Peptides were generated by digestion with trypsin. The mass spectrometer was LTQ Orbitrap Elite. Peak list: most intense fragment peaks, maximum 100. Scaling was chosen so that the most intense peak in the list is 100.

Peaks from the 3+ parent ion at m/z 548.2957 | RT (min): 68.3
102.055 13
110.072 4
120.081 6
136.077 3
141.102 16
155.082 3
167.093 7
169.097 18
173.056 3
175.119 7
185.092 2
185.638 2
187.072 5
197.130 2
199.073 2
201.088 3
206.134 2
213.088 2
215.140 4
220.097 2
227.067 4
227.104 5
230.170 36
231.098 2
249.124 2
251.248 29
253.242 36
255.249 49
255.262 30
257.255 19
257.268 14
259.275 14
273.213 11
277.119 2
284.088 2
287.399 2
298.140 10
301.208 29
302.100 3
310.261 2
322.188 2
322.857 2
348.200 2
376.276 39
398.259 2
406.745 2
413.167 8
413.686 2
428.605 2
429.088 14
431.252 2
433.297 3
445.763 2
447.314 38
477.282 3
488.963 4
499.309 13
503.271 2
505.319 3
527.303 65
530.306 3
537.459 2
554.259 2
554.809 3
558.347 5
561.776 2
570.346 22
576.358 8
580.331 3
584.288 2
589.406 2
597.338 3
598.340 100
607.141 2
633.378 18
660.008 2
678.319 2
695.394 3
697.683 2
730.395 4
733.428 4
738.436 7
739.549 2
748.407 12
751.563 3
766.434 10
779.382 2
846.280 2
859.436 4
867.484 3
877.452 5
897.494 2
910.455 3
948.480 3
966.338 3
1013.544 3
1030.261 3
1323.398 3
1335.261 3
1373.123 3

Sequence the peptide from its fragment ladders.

The precursor appears at m/z 548.2957 with charge 3+; its neutral mass is 1641.865 Da.

The y ladder begins at 19.018 (water plus a proton) and is read from the C-terminus:
y1 376.276: +357.258 = K(+229.16)
y2 447.314: +71.038 = A
y3 576.358: +129.044 = E
y4 633.378: +57.020 = G
y5 748.407: +115.029 = a mass that would fit D
y6 877.452: +129.045 = E
y7 948.480: +71.028 = A
Between the last y ion and the whole peptide (MH+): 694.39 = a gap, not read here

Beginning at a proton (1.007), read the b ions from the N-terminus:
b1 301.208: +300.201 = A with the terminal +229.16
b2 398.259: +97.051 = P
b3 527.303: +129.044 = E
b4 598.340: +71.037 = A
b5 695.394: +97.054 = P
b6 766.434: +71.040 = A

Result: [TMT6plex]-APEAPAE<gap 115.029>GEAK[TMT6plex], incomplete where a mass is shown.

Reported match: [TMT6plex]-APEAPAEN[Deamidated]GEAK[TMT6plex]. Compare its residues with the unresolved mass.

The gap of 115.029 is N[Deamidated], calculated 115.027.
Whole peptide: calculated 1641.862 Da, measured 1641.865.

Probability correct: 99%
Peak assignments: Imm-E 102.055 | internal-AP-CO 141.102 | internal-AP 169.097 | internal-N[Deamidated]G 173.056 | internal-GE 187.072 | internal-EA 201.088 | internal-PE 227.104 | whole tag 230.170 | a1+ 273.213 | internal-EN[Deamidated]G-H2O 284.088 | internal-PEA 298.140 | b1+ 301.208 | internal-EN[Deamidated]G 302.100 | y1+ 376.276 | b2+ 398.259 | internal-PAEN[Deamidated] 413.167 | y2+ 447.314 | a3+ 499.309 | b3+ 527.303 | y3-H2O+ 558.347 | a4+ 570.346 | y3+ 576.358 | b4-H2O+ 580.331 | b4+ 598.340 | y4+ 633.378 | b5+ 695.394 | y5-H2O+ 730.395 | a6+ 738.436 | y5+ 748.407 | b6+ 766.434 | y6-H2O+ 859.436 | y6+ 877.452 | y7+ 948.480